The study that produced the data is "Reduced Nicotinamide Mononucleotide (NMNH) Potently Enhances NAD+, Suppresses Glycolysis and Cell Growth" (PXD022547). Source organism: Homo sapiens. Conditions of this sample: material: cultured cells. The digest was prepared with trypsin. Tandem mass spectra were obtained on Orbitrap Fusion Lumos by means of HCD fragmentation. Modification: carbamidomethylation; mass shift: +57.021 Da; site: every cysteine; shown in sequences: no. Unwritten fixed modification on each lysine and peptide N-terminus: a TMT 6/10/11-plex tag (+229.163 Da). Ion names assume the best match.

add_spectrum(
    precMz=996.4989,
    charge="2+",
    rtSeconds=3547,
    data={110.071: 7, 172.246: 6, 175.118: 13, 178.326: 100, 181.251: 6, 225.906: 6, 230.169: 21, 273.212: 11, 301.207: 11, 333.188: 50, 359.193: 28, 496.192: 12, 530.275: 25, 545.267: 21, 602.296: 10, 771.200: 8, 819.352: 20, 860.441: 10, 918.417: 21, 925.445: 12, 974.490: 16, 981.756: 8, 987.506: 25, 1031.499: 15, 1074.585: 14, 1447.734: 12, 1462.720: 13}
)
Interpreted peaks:
ion	m/z
y1 +R	175.118
y3 +TG	333.188
y5 +PD	545.267
y8 +TLT	860.441
y10 +LT	1074.585
y13 +CEV	1462.720
b1 +A	301.207
b3 +ND	530.275
b5 +CE	819.352
b6 +V	918.417
b7 +L	1031.499
b11	1447.734
a1	273.212
precursor-H2O^2+	987.506
whole tag	230.169
Candidate peptides:
#1 ANDCEVLTTLTPDTGR (confident)
Precursor error: -0.0 ppm; Backbone bonds with an ion: 9 of 15; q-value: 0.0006; Source protein: 26S proteasome non-ATPase regulatory subunit 4 (PSMD4, P55036); Position in protein: 55-70; Species: Homo sapiens; Precursor neutral mass: 1990.983 Da; Peptide ends: one end was not made by the enzyme